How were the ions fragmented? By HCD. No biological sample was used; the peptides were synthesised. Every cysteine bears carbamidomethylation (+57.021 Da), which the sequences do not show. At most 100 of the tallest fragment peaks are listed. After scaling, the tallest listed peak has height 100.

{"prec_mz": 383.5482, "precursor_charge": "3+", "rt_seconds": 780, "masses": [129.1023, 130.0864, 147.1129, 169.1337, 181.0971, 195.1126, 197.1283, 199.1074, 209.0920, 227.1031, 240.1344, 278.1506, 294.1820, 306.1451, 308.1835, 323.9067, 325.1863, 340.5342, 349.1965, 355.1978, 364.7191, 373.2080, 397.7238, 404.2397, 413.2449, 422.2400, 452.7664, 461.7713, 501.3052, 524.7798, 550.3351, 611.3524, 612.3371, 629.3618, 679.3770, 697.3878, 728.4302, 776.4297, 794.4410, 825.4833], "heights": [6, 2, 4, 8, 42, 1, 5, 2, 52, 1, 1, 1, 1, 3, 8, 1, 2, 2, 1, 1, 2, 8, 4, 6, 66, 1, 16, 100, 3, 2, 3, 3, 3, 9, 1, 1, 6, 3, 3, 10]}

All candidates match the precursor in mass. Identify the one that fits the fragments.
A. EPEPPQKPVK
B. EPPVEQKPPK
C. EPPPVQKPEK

Final answer: C, EPPPVQKPEK. Matched b and y ions by option: 3 for A, 5 for B and 11 for C.

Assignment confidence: confident, 99%
Peak annotations:
129.1023 y1-H2O
130.0864 y1-NH3
147.1129 y1
169.1337 internal PV-CO
195.1126 internal PP
197.1283 internal PV
199.1074 a2
209.0920 b2-H2O
227.1031 b2
294.1820 internal PPV
306.1451 b3-H2O
308.1835 y8^3
325.1863 internal PVQ
340.5342 y9^3
355.1978 y3-H2O
364.7191 y6^2
373.2080 y3
404.2397 y7-H2O^2
413.2449 y7^2
422.2400 internal PPVQ
452.7664 y8-H2O^2
461.7713 y8^2
501.3052 y4
550.3351 internal PPVQK
611.3524 y5-H2O
612.3371 y5-NH3
629.3618 y5
679.3770 internal PVQKPE
728.4302 y6
776.4297 b7
825.4833 y7